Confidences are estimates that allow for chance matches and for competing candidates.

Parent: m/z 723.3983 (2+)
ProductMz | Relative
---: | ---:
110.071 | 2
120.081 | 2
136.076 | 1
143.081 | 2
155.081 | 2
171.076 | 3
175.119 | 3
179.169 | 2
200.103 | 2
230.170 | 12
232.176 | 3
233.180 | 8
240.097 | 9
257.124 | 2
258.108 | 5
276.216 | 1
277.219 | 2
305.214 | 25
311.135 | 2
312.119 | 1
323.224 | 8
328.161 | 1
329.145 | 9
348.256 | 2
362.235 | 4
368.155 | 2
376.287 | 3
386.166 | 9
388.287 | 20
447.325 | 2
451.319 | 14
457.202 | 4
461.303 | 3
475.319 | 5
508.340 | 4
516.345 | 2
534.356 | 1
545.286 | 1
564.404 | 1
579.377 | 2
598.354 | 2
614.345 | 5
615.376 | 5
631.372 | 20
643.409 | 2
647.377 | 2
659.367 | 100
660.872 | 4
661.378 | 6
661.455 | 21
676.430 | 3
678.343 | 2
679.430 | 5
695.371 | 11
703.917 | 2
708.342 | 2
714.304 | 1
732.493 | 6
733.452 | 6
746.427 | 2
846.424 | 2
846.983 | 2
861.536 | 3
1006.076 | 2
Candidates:
1. [Acetyl]-SQAGAQEAPIK[TMTpro] 99%
Mods: acetylation on the N-terminus and a TMTpro tag on K11 | Molecular formula: C56[13C]7H105N15[15N]2O21 | Precursor mass error: -1.8 ppm | Matched intensity: 29% | Stretches of unproven order: S1-Q2
Fragment assignments:
| m/z | ion |
|---|---|
| 451.319 | y1+ |
| 564.404 | y2+ |
| 661.455 | y3+ |
| 732.493 | y4+ |
| 861.536 | y5+ |
| 258.108 | b2+ |
| 329.145 | b3+ |
| 386.166 | b4+ |
| 457.202 | b5+ |
| 714.304 | b7+ |
| 240.097 | b2-H2O+ |
| 311.135 | b3-H2O+ |
| 312.119 | b3-NH3+ |
| 368.155 | b4-H2O+ |
| 200.103 | int. AGA |
| 257.124 | int. QAG |
| 328.161 | int. QAGA |
| 305.214 | whole tag |

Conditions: The sample under study is from Homo sapiens. The digest was prepared with trypsin. Fragmentation: HCD; instrument: Orbitrap Exploris 480.